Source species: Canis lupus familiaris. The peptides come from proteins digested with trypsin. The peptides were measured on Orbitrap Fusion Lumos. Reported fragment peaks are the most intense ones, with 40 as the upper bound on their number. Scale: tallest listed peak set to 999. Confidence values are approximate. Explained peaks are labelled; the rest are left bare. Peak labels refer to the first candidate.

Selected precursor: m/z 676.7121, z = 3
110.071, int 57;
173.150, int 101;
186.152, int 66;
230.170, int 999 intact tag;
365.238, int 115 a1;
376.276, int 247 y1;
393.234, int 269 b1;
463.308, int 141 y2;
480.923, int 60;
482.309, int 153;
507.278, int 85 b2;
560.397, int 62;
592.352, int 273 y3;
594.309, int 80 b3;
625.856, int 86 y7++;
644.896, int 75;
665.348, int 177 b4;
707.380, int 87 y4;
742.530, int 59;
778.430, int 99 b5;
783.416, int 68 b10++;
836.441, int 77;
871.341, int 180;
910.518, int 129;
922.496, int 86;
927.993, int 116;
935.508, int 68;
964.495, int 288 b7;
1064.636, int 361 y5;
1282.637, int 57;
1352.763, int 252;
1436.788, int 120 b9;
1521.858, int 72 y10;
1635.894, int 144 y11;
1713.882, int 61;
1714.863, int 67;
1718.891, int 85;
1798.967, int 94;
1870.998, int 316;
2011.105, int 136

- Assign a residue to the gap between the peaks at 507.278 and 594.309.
  The gap amounts to 87.031; the matching residue is serine (S) at residue mass 87.032.

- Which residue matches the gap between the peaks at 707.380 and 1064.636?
  The interval measures 357.256 and matches lysine (K) with a TMT 6/10/11-plex tag, residue mass 357.258.

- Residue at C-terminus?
  K, lysine.

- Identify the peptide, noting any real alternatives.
  [+229.1629]-YNSALADK[+229.1629]DESK[+229.1629] (confidence 0.99)

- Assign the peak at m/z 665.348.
  It is b4 at m/z 665.348: the first 4 residues (YNSA), charge 1+.